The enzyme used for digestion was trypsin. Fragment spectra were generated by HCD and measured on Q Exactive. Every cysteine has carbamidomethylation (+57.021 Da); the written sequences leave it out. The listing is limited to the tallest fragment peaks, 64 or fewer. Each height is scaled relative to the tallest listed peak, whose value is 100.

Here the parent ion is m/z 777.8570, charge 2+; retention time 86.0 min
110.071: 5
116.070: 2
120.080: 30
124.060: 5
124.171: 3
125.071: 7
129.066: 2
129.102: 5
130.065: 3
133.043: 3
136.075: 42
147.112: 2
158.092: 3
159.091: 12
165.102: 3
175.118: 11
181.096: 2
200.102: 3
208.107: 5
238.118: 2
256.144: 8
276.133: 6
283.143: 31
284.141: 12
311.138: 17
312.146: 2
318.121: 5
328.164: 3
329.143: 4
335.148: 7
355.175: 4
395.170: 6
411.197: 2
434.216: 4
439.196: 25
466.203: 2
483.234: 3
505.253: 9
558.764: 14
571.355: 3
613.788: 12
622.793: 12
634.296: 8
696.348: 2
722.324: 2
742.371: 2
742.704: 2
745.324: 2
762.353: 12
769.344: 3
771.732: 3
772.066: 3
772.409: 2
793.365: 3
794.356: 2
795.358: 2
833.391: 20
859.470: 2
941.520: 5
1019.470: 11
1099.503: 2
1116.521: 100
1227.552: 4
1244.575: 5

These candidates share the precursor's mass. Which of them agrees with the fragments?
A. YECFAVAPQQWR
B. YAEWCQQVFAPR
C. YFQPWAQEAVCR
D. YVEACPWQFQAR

C, i.e. YFQPWAQEAVCR.

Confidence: 0.99
Peak identities:
- 1116.521: y9
- 136.075: Y immonium
- 283.143: a2
- 120.080: F immonium
- 439.196: b3
- 833.391: y7
- 311.138: b2
- 558.764: y9^2+
- 159.091: W immonium
- 762.353: y6
- 622.793: y10^2+
- 613.788: y10-H2O^2+
- 175.118: y1
- 1019.470: y8
- 505.253: y4
- 634.296: y5
- 335.148: y2
- 276.133: internal-FQ
- 1244.575: y10
- 318.121: y2-NH3
- 355.175: internal-PWA
- 1227.552: y10-NH3
- 434.216: y3
- 329.143: internal-AQE
- 769.344: p-NH3^2+
- 133.043: C(cam) immonium
- 793.365: b6
- 158.092: y1-NH3
- 200.102: internal-AQ
- 483.234: internal-QPWA
- 1099.503: y9-NH3
- 745.324: y6-NH3
- 411.197: a3
- 722.324: b5